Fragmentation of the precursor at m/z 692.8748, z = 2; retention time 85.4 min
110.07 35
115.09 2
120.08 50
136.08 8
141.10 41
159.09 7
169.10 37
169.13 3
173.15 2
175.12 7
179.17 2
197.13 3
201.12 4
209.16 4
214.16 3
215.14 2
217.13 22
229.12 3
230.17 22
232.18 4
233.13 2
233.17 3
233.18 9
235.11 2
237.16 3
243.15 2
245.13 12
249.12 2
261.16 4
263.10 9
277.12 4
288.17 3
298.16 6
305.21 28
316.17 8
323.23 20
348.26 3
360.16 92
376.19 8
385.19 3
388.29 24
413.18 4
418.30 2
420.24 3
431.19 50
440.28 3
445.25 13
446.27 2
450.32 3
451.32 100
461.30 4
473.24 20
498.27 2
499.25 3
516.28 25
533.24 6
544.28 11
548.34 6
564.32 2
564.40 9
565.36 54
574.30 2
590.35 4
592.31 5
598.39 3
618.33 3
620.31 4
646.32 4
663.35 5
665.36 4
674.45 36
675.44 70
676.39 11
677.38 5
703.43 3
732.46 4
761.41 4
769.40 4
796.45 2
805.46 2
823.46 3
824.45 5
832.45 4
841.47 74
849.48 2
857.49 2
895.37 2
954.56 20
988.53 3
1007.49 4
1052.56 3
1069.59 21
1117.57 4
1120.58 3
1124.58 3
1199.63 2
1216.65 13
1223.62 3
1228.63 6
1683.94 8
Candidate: APFDLFENK(+304.21)
How sure: near certain
PTMs: a TMTpro tag on K9 | Molecular formula: C59[13C]7H98N12[15N]2O18 | Share of listed intensity explained: 64% | Backbone bonds with an ion: 6 of 8 | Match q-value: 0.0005 | Protein match: Heat shock protein HSP 90-beta (Hsp90ab1, P34058) | Observed mass: 1383.735 Da | Order not fixed by the main ion series: A1-P2, F6-E7
Peak identities: immonium F at 120.08, a(2) at 141.10, b(2) at 169.10, DL-CO internal at 201.12, PF-CO internal at 217.13, DL internal at 229.12, FD-CO internal at 235.11, PF internal at 245.13, FE-CO internal at 249.12, FD internal at 263.10, FE internal at 277.12, a(3) at 288.17, b(3)-H2O at 298.16, tag ion at 305.21, b(3) at 316.17, PFD internal at 360.16, FDL internal at 376.19, b(4)-H2O at 413.18, b(4) at 431.19, y(1) at 451.32, PFDL internal at 473.24, a(5) at 516.28, b(5) at 544.28, y(2)-NH3 at 548.34, y(2) at 565.36, PFDLF internal at 620.31, y(3)-H2O at 676.39, y(3)-NH3 at 677.38, y(4)-H2O at 823.46, y(4)-NH3 at 824.45, y(4) at 841.47, y(5) at 954.56, y(6)-NH3 at 1052.56, y(6) at 1069.59, y(7)-NH3 at 1199.63, y(7) at 1216.65

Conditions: The sample derives from Rattus norvegicus. Sample conditions: material: hippocampus; time: young adult (8 weeks old at start); tmt mix: ethanol gavage and water gavage rats; fraction: 2. The peptides come from proteins digested with trypsin. For these measurements the instrument was Q Exactive HF.